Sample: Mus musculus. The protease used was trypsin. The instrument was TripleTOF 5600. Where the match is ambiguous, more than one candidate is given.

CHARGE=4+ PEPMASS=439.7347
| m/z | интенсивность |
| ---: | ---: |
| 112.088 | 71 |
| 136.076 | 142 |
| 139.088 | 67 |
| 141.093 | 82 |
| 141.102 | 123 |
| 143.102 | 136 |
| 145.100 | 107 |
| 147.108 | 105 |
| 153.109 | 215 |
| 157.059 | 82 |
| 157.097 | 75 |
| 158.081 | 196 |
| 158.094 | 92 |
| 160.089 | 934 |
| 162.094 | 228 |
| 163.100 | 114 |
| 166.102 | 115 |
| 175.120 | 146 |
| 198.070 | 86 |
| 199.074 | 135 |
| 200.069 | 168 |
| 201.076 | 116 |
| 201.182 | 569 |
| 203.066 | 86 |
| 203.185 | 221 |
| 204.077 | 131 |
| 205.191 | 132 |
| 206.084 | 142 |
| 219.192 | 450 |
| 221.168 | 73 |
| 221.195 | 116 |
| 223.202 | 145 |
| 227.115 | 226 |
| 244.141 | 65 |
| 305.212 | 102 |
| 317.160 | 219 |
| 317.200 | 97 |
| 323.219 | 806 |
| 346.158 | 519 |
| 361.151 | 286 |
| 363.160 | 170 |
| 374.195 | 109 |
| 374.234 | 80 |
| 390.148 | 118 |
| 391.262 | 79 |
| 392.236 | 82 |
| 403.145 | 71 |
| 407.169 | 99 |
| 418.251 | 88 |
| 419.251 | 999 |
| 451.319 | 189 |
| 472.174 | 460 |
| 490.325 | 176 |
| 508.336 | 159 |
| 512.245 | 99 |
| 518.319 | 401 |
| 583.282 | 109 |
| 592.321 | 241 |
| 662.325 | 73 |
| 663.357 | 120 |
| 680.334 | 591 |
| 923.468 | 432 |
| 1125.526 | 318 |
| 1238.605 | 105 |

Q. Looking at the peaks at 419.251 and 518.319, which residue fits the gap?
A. A residue mass of 99.068, that of valine (V), matches the observed gap of 99.068.

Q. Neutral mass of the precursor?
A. M = (m/z − 1.00728) × 4 = 1754.910 Da.

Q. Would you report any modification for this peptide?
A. Yes, report an iTRAQ 8-plex tag on the N-terminus.

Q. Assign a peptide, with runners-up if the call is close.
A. [+304.2054]-NVLSDSRPASYSR
Chance of being right: 99%

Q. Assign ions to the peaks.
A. 419.251: b_1, 680.334: y_6, 923.468: y_8, 518.319: b_2, 1125.526: y_10, 490.325: a_2, 175.120: y_1, 136.076: imm. Y, 583.282: y_5, 1238.605: y_11, 305.212: cleaved tag, 512.245: y_4, 158.094: y_1-17, 391.262: a_1, 662.325: y_6-18, 244.141: y_2-18

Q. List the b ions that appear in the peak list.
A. b1 and b2.

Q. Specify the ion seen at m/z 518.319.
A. For m/z 518.319, the assignment is b_2: the first 2 residues (NV), charge 1+.

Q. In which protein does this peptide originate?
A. Coronin-1B (Coro1b, Q9WUM3), residues 410 to 422.